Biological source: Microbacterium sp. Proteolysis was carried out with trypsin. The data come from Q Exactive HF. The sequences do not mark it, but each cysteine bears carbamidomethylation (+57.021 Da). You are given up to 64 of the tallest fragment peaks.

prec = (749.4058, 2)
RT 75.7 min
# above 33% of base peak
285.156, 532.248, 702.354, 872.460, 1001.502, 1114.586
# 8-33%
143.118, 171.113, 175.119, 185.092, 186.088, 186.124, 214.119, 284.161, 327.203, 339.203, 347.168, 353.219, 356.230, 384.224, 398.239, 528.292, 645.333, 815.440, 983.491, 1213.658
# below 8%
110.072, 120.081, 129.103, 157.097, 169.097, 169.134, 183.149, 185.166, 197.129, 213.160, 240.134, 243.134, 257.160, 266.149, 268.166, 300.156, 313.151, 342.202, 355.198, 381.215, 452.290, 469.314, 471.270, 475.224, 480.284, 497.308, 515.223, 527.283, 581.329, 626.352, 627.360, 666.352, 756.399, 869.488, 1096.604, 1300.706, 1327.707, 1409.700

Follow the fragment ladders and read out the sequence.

Precursor neutral mass is 1496.797 Da (m/z 749.4058, charge state 2+).

y ladder, read from the C-terminal end, beginning with water plus a proton (19.018):
y1 175.119: +156.101 = R
y3 347.168: +172.049 = a mass that would fit D + G
y4 475.224: +128.056 = Q
y5 532.248: +57.024 = G
y6 645.333: +113.085 = L/I
y7 702.354: +57.021 = G
y8 815.440: +113.086 = L/I
y9 872.460: +57.020 = G
y10 1001.502: +129.042 = E
y11 1114.586: +113.084 = L/I
y12 1213.658: +99.072 = V
y13 1327.707: +114.049 = N
Step from the final y ion to the whole peptide (MH+): 170.10 = a mass that would fit A + V, or G + L/I

b ladder, starting at 1.007 for a proton, read from the N-terminus:
b2 171.113: +170.106 = a mass that would fit A + V, or G + L/I
b3 285.156: +114.043 = N
b4 384.224: +99.068 = V
b5 497.308: +113.084 = L/I
b6 626.352: +129.044 = E

Partial sequence: [170.106]NVLEGLGLGQ[172.049]R. Any L could be I.

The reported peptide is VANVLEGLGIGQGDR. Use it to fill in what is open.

170.106: VA, 170.106 by calculation
172.049: GD, 172.048 by calculation
Its calculated mass is 1496.795 Da, and the precursor gives 1496.797.

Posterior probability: 99%
What each peak is: 143.118 -> a(2); 171.113 -> b(2); 175.119 -> y(1); 185.166 -> VL-CO internal; 186.088 -> AN internal; 186.124 -> NV-CO internal; 213.160 -> VL internal; 214.119 -> NV internal; 243.134 -> LE internal; 257.160 -> a(3); 285.156 -> b(3); 300.156 -> LEG internal; 327.203 -> NVL internal; 342.202 -> VLE internal; 347.168 -> y(3); 356.230 -> a(4); 384.224 -> b(4); 398.239 -> ANVL internal; 469.314 -> a(5); 475.224 -> y(4); 480.284 -> b(5)-NH3; 497.308 -> b(5); 515.223 -> y(5)-NH3; 532.248 -> y(5); 626.352 -> b(6); 645.333 -> y(6); 666.352 -> b(7)-NH3; 702.354 -> y(7); 815.440 -> y(8); 872.460 -> y(9); 983.491 -> y(10)-H2O; 1001.502 -> y(10); 1114.586 -> y(11); 1213.658 -> y(12); 1327.707 -> y(13)